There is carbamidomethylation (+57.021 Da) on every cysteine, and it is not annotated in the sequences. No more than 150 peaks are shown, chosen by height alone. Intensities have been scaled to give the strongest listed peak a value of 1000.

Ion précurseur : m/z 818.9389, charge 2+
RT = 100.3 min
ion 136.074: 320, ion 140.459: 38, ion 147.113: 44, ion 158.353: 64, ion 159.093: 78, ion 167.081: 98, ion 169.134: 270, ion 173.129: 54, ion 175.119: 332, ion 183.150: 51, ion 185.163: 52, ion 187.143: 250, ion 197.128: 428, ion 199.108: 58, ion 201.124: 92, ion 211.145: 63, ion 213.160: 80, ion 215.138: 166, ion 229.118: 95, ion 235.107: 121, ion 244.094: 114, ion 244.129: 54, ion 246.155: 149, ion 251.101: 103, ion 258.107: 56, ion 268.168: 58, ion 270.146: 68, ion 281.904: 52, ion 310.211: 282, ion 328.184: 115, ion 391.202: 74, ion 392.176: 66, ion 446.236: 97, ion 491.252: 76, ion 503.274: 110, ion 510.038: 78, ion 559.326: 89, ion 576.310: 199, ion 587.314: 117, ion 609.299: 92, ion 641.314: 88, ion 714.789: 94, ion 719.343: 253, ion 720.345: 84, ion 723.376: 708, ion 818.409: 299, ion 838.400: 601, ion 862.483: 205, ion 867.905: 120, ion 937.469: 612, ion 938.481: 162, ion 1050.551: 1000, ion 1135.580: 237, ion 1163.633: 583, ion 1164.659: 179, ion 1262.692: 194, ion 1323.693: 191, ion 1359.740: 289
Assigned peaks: [(136.074, "Imm-Y"), (169.134, "int PV-28"), (173.129, "int TV-28"), (175.119, "y1"), (185.163, "int VL-28"), (197.128, "int PV"), (201.124, "int TV"), (213.160, "int VL"), (310.211, "int PVL"), (328.184, "int LVD"), (576.310, "y6"), (587.314, "b6"), (723.376, "y7"), (838.400, "y8"), (937.469, "y9"), (1050.551, "y10"), (1163.633, "y11"), (1262.692, "y12"), (1359.740, "y13")]
What it could be:
1) GGYPVLLVDFGSGTVR [0.99]
Chemical formula: C75H117N19O22
Precursor mass error: +0.7 ppm
Matched intensity: 59%
Bonds covered: 9 of 15
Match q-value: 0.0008
Source protein: DE-cadherin (g.38283, A0A1B6ELT3)
Residues: 1144-1159
Neutral mass: 1635.863 Da

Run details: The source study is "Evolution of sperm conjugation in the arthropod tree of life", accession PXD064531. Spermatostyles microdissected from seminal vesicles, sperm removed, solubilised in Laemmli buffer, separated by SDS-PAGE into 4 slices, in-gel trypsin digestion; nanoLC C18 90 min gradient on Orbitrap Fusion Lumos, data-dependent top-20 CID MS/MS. The sample: organism: Cuerna striata; material: spermatostyles (pooled from several males); extract: SDS-PAGE gel slice, in-gel tryptic digest; fraction: gel slice 3. The protease used was trypsin. Spectra from Orbitrap Fusion Lumos.